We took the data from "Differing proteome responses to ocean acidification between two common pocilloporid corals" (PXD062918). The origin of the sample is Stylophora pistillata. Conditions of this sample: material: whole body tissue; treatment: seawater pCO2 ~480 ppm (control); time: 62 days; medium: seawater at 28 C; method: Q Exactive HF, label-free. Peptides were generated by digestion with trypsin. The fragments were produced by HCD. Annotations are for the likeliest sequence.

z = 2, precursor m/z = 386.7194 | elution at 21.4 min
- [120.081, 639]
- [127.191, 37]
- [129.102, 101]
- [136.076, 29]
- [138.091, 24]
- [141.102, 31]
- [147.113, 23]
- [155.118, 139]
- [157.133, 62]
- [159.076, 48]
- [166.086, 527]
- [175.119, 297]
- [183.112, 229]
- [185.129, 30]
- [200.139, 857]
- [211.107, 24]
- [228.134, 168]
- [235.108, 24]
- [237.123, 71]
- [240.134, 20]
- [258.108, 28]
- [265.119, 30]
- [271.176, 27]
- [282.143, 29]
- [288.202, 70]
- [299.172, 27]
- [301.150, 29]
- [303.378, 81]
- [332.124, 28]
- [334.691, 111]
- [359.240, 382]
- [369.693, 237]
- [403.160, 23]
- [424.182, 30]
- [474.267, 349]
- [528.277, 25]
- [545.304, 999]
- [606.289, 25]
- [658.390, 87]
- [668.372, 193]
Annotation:
y1 +R: 175.119
y2 +L: 288.202
y3 +A: 359.240
y4 +D: 474.267
y5 +A: 545.304
y6 +L: 658.390
b2 +NL: 228.134
b3 +A: 299.172
y5-NH3: 528.277
b2-NH3: 211.107
b3-NH3: 282.143
a2: 200.139
a3: 271.176
int. LA-CO: 157.133
int. LA: 185.129
int. ADA: 258.108
Candidates:
#1 NLADALR (prob. 50%)
#2 NIADALR (prob. 50%)